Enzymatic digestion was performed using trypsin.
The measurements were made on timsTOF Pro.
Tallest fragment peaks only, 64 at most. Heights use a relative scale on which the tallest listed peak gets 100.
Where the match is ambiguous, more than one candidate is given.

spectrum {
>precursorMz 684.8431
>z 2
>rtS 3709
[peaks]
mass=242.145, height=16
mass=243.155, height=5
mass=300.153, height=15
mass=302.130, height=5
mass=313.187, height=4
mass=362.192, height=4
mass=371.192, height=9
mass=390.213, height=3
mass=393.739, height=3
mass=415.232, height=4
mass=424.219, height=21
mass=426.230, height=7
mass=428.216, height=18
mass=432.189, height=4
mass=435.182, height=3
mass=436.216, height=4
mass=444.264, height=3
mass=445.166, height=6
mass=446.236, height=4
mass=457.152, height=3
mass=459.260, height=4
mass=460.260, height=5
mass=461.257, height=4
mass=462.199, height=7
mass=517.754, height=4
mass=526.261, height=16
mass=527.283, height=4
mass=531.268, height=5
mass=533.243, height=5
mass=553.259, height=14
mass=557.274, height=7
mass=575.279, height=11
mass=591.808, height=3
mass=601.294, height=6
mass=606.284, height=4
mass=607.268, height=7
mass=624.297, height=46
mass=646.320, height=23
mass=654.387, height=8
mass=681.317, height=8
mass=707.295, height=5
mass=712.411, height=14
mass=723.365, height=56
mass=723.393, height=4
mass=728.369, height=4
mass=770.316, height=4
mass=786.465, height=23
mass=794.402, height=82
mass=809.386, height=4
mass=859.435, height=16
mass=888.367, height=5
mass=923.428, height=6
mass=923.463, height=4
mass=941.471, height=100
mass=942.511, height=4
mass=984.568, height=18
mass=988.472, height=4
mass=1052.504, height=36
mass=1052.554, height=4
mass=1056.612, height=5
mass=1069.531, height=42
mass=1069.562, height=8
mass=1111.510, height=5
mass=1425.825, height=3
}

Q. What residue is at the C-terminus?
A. Lysine (K).

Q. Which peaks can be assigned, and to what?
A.
y3 +YNK	424.22
y4 +E	553.26
y5 +A	624.30
y6 +V	723.37
y6(2+)	362.19
y7 +A	794.40
y8 +F	941.47
y9 +Q	1069.53
y10(2+) +L	591.81
b3 +DAL	300.15
b4 +Q	428.22
b5 +F	575.28
b6 +A	646.32
y5-H2O	606.28
y5-NH3	607.27
y8-H2O	923.46
y9-NH3	1052.50
y9-H2O(2+)	526.26
b5-H2O	557.27
b7-NH3	728.37
ALQ internal	313.19
AVAE internal	371.19
QFAV internal	446.24

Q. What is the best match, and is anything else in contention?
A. DALQFAVAEYNK
Probability: 99%

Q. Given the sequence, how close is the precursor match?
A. Calc. m/z 684.8433, error -0.4 ppm.

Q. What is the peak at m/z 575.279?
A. The signal at m/z 575.279 corresponds to b5, namely the first 5 residues (DALQF), charge 1+.

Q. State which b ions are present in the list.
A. b3, b4, b5 and b6.